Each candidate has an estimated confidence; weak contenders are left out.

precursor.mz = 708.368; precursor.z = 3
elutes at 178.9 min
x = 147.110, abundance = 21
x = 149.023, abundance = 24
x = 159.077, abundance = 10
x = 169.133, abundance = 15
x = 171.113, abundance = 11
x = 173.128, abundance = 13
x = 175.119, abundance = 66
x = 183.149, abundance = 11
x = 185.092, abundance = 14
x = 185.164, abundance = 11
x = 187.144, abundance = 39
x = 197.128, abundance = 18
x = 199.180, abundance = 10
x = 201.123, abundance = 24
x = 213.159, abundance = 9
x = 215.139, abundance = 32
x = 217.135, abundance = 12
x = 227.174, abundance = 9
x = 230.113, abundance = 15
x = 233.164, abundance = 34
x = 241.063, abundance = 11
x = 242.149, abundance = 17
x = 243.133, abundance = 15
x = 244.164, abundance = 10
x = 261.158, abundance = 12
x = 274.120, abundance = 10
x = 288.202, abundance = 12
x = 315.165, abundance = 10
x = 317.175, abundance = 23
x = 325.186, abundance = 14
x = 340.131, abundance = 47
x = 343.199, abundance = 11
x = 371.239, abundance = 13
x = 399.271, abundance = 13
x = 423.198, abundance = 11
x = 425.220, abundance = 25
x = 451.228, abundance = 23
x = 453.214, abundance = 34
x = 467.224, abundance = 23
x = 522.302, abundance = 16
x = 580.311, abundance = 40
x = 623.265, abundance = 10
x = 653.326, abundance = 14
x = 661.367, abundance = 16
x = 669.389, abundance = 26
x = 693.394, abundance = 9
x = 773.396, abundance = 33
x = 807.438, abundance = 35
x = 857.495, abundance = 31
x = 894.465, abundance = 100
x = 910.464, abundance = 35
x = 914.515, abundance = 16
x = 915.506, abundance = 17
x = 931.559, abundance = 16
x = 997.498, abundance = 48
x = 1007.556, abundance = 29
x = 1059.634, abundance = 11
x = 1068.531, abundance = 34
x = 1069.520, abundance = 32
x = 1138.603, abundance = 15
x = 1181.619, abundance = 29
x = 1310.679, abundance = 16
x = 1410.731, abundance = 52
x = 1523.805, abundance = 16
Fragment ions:
- 175.119: y(1)
- 230.113: int(TGA)
- 241.063: b(2)
- 242.149: int(GAL)
- 340.131: b(3)
- 343.199: int(LTGA)
- 425.220: a(4)
- 453.214: b(4)
- 522.302: y(4)
- 773.396: y(6)
- 910.464: y(7)
- 997.498: y(8)
- 1068.531: y(9)
- 1181.619: y(10)
- 1410.731: y(13)
- 1523.805: y(14)
Candidates, best first: {"C(+39.99)PVLFLTGALASHNHTVFR": "leaning, 75%"}
Measured neutral mass: 2122.082 Da

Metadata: This sample is of Schistosoma mansoni origin. Sample details: material: male posterior third (back end); time: adult, 45 days after mouse infection; sex: male. Digestion was done with trypsin.